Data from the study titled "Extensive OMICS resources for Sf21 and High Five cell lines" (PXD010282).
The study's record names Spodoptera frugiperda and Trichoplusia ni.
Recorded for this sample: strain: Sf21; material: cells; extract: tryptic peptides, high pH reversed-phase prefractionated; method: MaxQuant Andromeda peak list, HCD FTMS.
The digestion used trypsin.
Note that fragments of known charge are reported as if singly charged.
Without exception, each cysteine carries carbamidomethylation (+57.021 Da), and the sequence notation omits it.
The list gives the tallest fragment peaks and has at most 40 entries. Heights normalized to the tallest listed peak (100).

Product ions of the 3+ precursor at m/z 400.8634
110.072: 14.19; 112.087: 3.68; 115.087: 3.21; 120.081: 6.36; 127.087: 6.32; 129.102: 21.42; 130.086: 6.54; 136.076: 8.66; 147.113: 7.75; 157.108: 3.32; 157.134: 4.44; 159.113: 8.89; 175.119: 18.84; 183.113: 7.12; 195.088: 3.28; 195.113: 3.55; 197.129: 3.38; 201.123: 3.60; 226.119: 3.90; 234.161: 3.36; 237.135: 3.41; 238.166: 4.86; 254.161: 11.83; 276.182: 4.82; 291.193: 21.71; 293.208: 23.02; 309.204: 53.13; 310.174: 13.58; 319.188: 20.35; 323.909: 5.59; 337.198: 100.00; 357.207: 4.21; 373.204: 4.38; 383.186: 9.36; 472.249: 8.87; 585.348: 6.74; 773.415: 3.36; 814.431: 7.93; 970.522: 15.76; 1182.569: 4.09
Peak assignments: 175.119 = y1, 472.249 = y4, 814.431 = y6, 112.087 = immonium R-NH3, 157.108 = y1-H2O
Best match: QEEWRPAER
Estimated confidence: 90%
Mods: none; Elemental formula: C51H77N17O17; Calculated mass: 1199.5683 Da; Precursor error: +0.0 ppm; Observed mass: 1199.568 Da; Order not shown by the fragments: Q1-E3, W4-R5, P6-E8